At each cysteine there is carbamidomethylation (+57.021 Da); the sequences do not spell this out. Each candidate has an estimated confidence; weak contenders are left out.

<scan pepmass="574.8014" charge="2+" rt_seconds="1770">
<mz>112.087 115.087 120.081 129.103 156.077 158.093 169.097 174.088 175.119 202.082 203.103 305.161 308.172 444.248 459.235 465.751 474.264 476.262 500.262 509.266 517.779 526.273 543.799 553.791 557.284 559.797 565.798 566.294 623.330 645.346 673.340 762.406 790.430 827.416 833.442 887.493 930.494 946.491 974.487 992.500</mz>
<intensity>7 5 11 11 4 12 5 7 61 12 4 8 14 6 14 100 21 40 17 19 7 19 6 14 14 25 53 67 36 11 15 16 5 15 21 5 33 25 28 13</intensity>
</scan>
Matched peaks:
* 175.12 = y1 +R
* 476.26 = y4 +PGF
* 623.33 = y5 +F
* 474.26 = y8 2+ +PAR
* 517.78 = y9 2+ +S
* 202.08 = b3 +GGS
* 526.27 = b6 +PAR
* 673.34 = b7 +F
* 827.42 = b9 +PG
* 974.49 = b10 +F
* 158.09 = y1-NH3
* 305.16 = y2-NH3
* 459.24 = y4-NH3
* 762.41 = y6-NH3
* 833.44 = y7-NH3
* 930.49 = y8-NH3
* 465.75 = y8-NH3 2+
* 509.27 = y9-NH3 2+
* 174.09 = a3
* 645.35 = a7
* 946.49 = a10
* 565.80 = parent-H2O 2+
* 566.29 = parent-NH3 2+
* 169.10 = int PA
* 112.09 = imm R-NH3
* 120.08 = imm F
Plausible peptides:
1. GGSPARFPGFR (secure)
Modifications: none | Elemental formula: C52H77N17O13 | Calculated mass: 1147.5887 Da | Share of listed intensity explained: 82% | Order not shown by the fragments: P4-R6, P8-G9

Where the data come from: Sample conditions: run type: standard. For these spectra the fragmentation method was HCD. Origin: chemical peptide synthesis.